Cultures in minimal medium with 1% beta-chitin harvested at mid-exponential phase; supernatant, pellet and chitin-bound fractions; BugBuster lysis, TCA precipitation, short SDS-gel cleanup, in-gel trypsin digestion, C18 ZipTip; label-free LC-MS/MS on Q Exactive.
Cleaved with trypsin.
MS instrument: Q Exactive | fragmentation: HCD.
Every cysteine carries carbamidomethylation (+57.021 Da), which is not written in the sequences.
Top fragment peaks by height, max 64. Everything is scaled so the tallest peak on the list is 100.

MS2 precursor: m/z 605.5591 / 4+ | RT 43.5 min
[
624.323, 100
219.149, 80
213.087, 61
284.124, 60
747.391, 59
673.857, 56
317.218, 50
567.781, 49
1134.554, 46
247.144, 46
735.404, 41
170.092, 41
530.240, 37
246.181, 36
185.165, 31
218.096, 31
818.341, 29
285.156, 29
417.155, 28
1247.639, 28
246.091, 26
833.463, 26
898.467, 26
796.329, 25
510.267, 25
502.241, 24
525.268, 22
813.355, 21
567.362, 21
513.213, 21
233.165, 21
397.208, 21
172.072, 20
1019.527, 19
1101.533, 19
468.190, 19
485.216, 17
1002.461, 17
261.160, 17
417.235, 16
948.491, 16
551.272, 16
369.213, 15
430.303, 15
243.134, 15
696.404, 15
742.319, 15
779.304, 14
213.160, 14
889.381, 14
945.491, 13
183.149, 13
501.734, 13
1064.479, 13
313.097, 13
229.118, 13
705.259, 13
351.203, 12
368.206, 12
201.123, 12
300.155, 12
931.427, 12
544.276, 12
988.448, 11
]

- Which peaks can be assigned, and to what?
  172.07 -> int. NG, 185.17 -> int. VI-CO, 201.12 -> int. ID-CO, 213.09 -> int. PD, 213.16 -> int. VI, 218.10 -> a2, 219.15 -> int. FV-CO, 229.12 -> int. ID, 233.17 -> int. LF-CO, 246.09 -> b2, 246.18 -> y2, 247.14 -> int. FV, 261.16 -> int. LF, 284.12 -> int. PDA, 285.16 -> int. NGL, 300.16 -> int. DAL, 317.22 -> y3, 397.21 -> int. LPDA, 417.16 -> b4, 417.24 -> y7++, 430.30 -> y4, 502.24 -> a5, 510.27 -> y9++, 513.21 -> b5-NH3, 530.24 -> b5, 544.28 -> int. PDALF, 567.36 -> y5, 567.78 -> y10++, 624.32 -> y11++, 673.86 -> y12++, 696.40 -> y6, 742.32 -> b7, 747.39 -> y13++, 796.33 -> b8-NH3, 813.36 -> b8, 833.46 -> y7, 945.49 -> y17++, 948.49 -> y8, 1019.53 -> y9, 1134.55 -> y10, 1247.64 -> y11

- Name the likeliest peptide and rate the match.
  NMNGLPDALFVIDADHEHIAVK
Confidence in the match: firm, 99%

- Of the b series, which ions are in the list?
  b2, b4, b5, b7 and b8.

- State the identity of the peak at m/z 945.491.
  At m/z 945.491 the ion is y17++, which denotes the last 17 residues (PDALFVIDADHEHIAVK), charge 2+.